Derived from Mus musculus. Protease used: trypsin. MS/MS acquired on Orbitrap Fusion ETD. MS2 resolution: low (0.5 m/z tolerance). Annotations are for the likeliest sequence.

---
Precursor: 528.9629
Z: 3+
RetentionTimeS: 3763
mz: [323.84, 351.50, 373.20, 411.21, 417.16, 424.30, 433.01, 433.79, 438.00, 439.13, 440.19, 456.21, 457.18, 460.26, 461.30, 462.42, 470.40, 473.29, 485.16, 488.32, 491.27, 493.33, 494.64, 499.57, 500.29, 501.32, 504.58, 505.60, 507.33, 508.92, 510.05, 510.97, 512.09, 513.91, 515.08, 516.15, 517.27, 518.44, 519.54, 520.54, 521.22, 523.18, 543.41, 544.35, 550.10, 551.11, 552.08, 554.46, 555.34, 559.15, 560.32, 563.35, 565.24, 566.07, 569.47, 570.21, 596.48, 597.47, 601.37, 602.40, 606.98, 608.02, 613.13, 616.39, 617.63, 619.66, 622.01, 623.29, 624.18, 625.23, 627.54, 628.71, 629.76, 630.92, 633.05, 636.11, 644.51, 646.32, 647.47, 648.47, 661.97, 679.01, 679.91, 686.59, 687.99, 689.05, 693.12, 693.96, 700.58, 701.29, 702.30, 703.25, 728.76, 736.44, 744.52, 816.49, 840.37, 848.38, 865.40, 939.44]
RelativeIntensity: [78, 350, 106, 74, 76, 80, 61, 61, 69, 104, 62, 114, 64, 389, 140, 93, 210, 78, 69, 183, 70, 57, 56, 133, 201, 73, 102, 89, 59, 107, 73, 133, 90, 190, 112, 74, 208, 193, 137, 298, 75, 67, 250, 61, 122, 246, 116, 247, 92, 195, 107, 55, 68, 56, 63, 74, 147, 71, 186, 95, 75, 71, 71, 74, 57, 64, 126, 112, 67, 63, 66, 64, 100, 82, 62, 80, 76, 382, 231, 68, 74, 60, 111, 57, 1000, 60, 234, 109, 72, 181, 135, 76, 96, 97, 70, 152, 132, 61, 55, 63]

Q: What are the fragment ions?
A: 460.26 = y4, 646.32 = y6, 543.41 = y10++, 693.12 = y12++, 470.40 = b8++, 500.29 = b4, 559.15 = y5, 513.91 = b9++, 461.30 = y4 isotope, 840.37 = b7, 373.20 = y3 or y7++, 501.32 = b4 isotope, 939.44 = b8

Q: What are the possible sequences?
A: TVLWPENVSVSVVR, 99%

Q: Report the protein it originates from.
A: Interleukin-4 receptor subunit alpha (Il4r, P16382), residues 350 to 363; number of other genes with the same peptide: 1.